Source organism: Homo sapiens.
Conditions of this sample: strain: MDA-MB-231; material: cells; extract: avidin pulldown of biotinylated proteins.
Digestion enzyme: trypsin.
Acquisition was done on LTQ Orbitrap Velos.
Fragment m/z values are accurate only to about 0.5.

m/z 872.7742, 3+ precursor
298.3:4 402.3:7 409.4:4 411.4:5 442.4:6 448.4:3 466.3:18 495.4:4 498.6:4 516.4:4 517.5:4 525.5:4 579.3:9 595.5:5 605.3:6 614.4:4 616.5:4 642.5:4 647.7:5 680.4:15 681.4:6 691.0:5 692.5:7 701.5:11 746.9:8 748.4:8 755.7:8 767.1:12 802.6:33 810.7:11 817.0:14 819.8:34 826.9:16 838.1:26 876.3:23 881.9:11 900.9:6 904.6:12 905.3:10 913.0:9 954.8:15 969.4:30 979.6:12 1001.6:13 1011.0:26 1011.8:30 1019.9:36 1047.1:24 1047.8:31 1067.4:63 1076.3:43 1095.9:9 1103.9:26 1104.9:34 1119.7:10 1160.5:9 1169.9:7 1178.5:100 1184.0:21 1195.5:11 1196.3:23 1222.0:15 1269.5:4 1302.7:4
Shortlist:
1. LIALLANGEFH(+57.02)SGEQLGETLGM(+15.99)SR: speculative
2. LIALLANGE(+57.02)FHSGEQLGETLGM(+15.99)SR: speculative
3. LIALLANGEFHSGE(+57.02)QLGETLGM(+15.99)SR: speculative
The fragments leave the site open.
Measured neutral mass: 2615.301 Da
Peak assignments, taking the likeliest candidate:
b3+	298.3
b4+	411.4
y4+	466.3
y5+	579.3
b6+	595.5
y12++	647.7
y6+	680.4
y6+ iso1	681.4
b8-H2O+	748.4
b14++	755.7
b15-H2O++	810.7
b15++	819.8
b16++	876.3
b17++	904.6
y17++	954.8
b18++	969.4
y9+	979.6
y18++	1011.8
b19++	1019.9
y19++	1047.1
b20-H2O++ or b20-NH3++	1067.4
b20++	1076.3
y20++	1103.9
b21++	1104.9
y21++	1160.5
b22++	1178.5
y22++	1195.5
b23++	1222.0